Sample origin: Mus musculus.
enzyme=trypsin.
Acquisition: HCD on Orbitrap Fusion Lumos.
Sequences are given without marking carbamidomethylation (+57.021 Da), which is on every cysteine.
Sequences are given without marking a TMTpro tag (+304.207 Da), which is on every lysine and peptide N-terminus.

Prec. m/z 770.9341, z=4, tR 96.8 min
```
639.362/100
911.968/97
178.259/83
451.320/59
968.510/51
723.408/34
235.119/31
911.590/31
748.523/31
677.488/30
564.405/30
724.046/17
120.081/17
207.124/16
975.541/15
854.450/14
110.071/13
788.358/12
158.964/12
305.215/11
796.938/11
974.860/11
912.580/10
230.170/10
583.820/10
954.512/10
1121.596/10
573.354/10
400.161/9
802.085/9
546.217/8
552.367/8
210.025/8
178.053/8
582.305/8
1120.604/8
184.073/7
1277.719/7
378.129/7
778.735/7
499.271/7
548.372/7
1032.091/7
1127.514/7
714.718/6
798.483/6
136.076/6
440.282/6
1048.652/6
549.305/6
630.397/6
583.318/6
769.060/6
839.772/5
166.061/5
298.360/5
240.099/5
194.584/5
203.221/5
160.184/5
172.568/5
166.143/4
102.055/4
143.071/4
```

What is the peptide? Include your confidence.
* GSRPLLSFDPAFDDLPHYALLK - 0.99

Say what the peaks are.
ion	m/z
imm(H)	110.071
imm(F)	120.081
imm(Y)	136.076
internal-PH-CO	207.124
internal-PH	235.119
tag ion	305.215
internal-FDD	378.129
y1	451.320
internal-PAFDD	546.217
y2	564.405
y7^2	573.354
internal-PHYAL	582.305
b9^2	639.362
y3	677.488
b11^2	723.408
b17^3	724.046
y4	748.523
b12^2	796.938
b5-NH3	798.483
b19^3	802.085
b20^3	839.772
b13^2	854.450
y5	911.590
b14^2	911.968
b15^2	968.510
y6	1048.652
b9	1277.719

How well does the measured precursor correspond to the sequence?
The calculated m/z comes out at 770.9321, for an error of +2.6 ppm.

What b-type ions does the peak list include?
b9, b11, b12, b13, b14, b15, b17, b19 and b20.